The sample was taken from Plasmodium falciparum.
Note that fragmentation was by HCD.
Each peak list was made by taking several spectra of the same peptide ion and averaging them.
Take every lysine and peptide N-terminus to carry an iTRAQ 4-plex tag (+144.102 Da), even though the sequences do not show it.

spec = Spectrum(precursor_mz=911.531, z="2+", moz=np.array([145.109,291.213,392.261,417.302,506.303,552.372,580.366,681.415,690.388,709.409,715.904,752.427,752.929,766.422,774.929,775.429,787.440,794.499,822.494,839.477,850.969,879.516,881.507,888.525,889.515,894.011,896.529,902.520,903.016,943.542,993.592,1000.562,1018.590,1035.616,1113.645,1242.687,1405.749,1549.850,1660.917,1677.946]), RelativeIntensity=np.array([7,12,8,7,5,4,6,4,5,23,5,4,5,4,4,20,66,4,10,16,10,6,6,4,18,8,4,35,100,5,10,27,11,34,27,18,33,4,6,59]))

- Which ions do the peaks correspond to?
  * 145.109 = whole tag
* 291.213 = y1
* 392.261 = y2
* 417.302 = b1
* 506.303 = y3
* 552.372 = a2
* 580.366 = b2
* 681.415 = a3
* 690.388 = y5
* 709.409 = b3
* 715.904 = b10^2
* 766.422 = b11^2
* 787.440 = y6
* 794.499 = a4
* 822.494 = b4
* 879.516 = b5
* 902.520 = p-H2O^2
* 903.016 = p-NH3^2
* 943.542 = y7
* 1000.562 = y8
* 1018.590 = b6-NH3
* 1035.616 = b6
* 1113.645 = y9
* 1242.687 = y10
* 1405.749 = y11

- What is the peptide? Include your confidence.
  KYELGRPPSNTK
Probability correct: 99%

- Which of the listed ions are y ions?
  y1, y2, y3, y5, y6, y7, y8, y9, y10 and y11.

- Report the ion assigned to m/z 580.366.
  The m/z 580.366 peak is b2, meaning the first 2 residues (KY), charge 1+.

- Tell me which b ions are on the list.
  b1, b2, b3, b4, b5, b6, b10 and b11.